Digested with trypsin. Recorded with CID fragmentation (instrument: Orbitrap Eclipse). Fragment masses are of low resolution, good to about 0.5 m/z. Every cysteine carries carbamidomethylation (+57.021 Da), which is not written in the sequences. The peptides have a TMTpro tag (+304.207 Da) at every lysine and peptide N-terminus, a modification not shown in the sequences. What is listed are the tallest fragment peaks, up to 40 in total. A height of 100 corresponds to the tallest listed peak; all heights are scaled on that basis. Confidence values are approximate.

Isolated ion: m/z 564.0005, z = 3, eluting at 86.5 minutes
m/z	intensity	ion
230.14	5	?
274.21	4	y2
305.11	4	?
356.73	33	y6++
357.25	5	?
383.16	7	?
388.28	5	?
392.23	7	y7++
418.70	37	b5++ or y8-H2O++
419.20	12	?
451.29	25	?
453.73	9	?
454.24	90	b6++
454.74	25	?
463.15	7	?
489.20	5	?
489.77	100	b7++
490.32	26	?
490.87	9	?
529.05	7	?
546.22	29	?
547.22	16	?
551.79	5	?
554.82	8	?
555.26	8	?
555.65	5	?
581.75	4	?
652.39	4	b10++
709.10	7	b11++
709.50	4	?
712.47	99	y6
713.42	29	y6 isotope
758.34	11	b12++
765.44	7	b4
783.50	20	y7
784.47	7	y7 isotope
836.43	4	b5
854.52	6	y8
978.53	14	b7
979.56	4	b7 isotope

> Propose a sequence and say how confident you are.
IAFEAAAPEVLVR - 0.99

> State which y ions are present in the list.
y2, y6, y7 and y8.